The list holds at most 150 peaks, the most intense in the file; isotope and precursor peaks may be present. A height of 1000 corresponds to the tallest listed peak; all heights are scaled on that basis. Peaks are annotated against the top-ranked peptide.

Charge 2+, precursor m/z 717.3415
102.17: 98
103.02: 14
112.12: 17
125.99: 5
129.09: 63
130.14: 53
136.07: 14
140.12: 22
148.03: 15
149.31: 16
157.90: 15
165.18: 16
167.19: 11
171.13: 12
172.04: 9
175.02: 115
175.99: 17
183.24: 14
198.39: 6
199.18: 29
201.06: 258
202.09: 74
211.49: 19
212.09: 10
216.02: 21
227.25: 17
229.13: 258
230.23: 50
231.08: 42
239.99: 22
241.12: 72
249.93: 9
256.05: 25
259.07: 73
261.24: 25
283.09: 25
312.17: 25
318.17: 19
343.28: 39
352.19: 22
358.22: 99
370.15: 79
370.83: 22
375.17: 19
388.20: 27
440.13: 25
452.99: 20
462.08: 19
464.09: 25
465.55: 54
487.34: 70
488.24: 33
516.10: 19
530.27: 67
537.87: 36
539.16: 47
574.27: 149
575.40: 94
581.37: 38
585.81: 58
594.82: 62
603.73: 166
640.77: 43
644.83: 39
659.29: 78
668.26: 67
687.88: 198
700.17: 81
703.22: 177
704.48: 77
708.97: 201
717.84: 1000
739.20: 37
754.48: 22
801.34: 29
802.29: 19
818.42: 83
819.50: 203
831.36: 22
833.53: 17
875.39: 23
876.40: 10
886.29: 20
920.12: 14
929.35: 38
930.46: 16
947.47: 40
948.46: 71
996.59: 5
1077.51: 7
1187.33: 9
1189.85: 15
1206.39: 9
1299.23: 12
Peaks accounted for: 175.02 = y1, 574.27 = y5, 703.22 = y6, 352.19 = y6 2+, 818.42 = y7, 603.73 = y10 2+, 229.13 = b2, 358.22 = b3, 801.34 = y7-NH3, 929.35 = b8-H2O, 201.06 = a2, 802.29 = y7-NH3 isotope
Ranking: {"VEEEEDESALKR": "99%"}
Modified residues: none | Formula: C58H96N16O26 | Precursor mass error: +0.2 ppm | Explained intensity: 25% | Cleavages seen: 6 of 11 | Observed mass: 1432.668 Da

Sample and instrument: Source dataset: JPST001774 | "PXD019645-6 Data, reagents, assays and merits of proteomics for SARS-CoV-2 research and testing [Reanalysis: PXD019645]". Protein cleavage by trypsin. Measured on Orbitrap Fusion Lumos. Fragment masses are of low resolution, good to about 0.5 m/z.